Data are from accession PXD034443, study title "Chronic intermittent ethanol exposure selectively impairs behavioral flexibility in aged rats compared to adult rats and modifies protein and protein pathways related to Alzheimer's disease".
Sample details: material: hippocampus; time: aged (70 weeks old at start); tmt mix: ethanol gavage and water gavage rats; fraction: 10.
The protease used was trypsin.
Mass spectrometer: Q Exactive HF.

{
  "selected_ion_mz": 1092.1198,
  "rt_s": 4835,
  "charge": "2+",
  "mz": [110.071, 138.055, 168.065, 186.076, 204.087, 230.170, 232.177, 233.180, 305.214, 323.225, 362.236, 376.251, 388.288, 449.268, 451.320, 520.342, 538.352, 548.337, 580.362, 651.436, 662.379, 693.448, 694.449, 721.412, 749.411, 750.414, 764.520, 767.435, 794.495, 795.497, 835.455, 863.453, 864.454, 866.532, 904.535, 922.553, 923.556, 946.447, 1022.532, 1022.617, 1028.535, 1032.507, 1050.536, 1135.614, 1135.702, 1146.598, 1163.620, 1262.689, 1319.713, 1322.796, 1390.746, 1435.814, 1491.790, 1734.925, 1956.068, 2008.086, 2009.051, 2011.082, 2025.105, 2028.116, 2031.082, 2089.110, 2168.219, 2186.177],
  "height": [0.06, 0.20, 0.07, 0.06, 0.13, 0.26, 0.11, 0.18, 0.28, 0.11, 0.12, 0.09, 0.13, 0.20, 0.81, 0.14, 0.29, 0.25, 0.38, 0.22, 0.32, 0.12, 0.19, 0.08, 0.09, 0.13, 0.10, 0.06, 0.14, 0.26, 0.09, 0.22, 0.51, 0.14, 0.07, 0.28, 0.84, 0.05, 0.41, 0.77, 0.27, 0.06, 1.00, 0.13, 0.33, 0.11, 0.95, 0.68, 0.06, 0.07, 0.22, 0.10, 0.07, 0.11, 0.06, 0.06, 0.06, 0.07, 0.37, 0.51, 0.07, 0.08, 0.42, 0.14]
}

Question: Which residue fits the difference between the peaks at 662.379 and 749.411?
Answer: The residue matching the gap of 87.032 is serine (S), residue mass 87.032.

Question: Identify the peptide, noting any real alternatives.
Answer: (tmtpro)-GSVNSNWIVGATLEK(tmtpro)
Posterior probability: 99%
Other contenders: none

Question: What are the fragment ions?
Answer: 305.214 -> cleaved tag; 362.236 -> b_1; 449.268 -> b_2; 451.320 -> y_1; 520.342 -> a_3; 548.337 -> b_3; 580.362 -> y_2; 662.379 -> b_4; 693.448 -> y_3; 721.412 -> a_5; 749.411 -> b_5; 794.495 -> y_4; 835.455 -> a_6; 863.453 -> b_6; 904.535 -> y_6-H2O; 922.553 -> y_6; 1032.507 -> b_7-NH3